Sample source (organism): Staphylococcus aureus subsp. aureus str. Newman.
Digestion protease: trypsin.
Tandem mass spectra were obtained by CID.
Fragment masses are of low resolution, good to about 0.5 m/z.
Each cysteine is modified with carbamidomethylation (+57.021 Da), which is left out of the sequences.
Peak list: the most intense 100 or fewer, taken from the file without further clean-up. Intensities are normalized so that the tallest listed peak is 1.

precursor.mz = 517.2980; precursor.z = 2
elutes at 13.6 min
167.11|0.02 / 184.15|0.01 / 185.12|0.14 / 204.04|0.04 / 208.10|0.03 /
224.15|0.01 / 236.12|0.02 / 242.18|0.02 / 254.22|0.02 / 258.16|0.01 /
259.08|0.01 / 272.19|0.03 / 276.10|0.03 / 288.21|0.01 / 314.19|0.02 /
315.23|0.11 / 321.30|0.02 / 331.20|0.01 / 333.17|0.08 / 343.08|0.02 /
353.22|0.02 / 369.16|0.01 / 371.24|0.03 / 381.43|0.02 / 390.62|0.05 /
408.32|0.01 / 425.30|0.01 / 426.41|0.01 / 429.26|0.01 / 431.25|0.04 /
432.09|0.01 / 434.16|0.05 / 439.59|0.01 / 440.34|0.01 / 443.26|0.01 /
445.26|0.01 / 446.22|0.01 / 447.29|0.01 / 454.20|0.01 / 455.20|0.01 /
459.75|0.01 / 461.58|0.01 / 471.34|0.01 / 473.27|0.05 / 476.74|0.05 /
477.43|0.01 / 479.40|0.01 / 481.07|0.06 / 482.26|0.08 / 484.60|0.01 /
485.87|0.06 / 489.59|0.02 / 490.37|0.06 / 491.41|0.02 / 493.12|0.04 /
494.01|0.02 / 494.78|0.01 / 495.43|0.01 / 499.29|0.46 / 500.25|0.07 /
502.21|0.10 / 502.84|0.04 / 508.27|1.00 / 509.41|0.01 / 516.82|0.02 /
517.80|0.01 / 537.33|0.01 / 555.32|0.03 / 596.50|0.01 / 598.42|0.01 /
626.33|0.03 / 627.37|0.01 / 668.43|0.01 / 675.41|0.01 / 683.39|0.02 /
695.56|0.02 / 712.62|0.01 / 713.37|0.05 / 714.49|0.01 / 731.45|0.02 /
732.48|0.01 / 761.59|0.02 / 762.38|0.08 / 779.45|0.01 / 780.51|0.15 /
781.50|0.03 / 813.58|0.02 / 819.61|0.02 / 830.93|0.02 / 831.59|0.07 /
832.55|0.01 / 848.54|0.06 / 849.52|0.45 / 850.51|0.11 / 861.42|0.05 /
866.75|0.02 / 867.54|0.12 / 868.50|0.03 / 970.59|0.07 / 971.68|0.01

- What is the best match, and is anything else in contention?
  1. R[Label:13C(6)15N(4)]SPQFSK[Label:13C(6)15N(2)]R[Label:13C(6)15N(4)] (confidence 99%)

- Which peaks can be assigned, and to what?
  167.11  y1-H2O
185.12  y1
236.12  b2-H2O
254.22  b2
321.30  y2
508.27  precursor-H2O(2+)
555.32  y4
626.33  b5
627.37  b5+i
713.37  b6
714.49  b6+i
780.51  y6
781.50  y6+i
831.59  b7-H2O
849.52  b7
867.54  y7
868.50  y7+i

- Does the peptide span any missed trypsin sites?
  There are none.